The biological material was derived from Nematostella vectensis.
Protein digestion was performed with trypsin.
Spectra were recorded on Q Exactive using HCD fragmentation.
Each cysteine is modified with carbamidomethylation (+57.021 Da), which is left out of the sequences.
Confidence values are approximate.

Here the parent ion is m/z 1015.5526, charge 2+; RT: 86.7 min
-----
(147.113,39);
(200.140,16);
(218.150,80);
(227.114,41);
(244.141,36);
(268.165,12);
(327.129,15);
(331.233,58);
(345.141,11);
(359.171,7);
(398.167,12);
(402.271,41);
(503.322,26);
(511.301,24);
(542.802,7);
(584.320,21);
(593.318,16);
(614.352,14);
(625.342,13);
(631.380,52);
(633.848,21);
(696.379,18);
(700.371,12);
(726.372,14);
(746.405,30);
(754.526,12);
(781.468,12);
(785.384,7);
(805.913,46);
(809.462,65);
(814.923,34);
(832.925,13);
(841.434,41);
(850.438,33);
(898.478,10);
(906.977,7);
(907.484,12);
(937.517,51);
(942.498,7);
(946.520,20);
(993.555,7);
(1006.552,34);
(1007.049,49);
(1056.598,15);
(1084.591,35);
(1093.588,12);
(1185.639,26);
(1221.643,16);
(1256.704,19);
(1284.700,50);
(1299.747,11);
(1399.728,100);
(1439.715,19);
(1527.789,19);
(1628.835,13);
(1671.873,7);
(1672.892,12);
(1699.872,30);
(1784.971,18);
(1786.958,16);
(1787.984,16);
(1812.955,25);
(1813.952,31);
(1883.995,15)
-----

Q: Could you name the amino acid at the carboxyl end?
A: Residue: lysine (K).

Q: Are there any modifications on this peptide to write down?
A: Modifications to report: none.

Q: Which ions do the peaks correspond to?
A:
147.113	y1 +K
218.150	y2 +A
331.233	y3 +L
402.271	y4 +A
503.322	y5 +T
631.380	y6 +Q
746.405	y7 +D
946.520	y9 +TV
1093.588	y10 +F
1221.643	y11 +Q
1786.958	y17
244.141	b2 +SR
511.301	b5 +PAV
625.342	b6 +N
696.379	b7 +A
809.462	b8 +I
937.517	b9 +Q
1084.591	b10 +F
542.802	b10(2+)
1185.639	b11 +T
593.318	b11(2+)
1284.700	b12 +V
1399.728	b13 +D
700.371	b13(2+)
1527.789	b14 +Q
1628.835	b15 +T
814.923	b15(2+)
1699.872	b16 +A
850.438	b16(2+)
1812.955	b17 +L
906.977	b17(2+)
1883.995	b18 +A
942.498	b18(2+)
200.140	y2-H2O
614.352	y6-NH3
1672.892	y16-NH3
227.114	b2-NH3
584.320	b11-H2O(2+)
633.848	b12-H2O(2+)
805.913	b15-H2O(2+)
841.434	b16-H2O(2+)
898.478	b17-NH3(2+)
781.468	a8
1056.598	a10
1256.704	a12
1671.873	a16
1784.971	a17
1006.552	precursor-H2O(2+)
1007.049	precursor-NH3(2+)
268.165	int. PAV
327.129	int. DQT-H2O
345.141	int. DQT
907.484	b17(2+) M+1
1813.952	b17 M+1

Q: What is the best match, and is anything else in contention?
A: SRPAVNAIQFTVDQTALAK
Conf.: firm

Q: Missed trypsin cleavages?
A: It has none.

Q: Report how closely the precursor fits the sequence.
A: Against the calculated m/z of 1015.5551, the error is -2.5 ppm.

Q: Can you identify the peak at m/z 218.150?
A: The m/z 218.150 peak is y2, meaning the last 2 residues (AK), charge 1+.

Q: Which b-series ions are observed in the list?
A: b2, b5, b6, b7, b8, b9, b10, b11, b12, b13, b14, b15, b16, b17 and b18.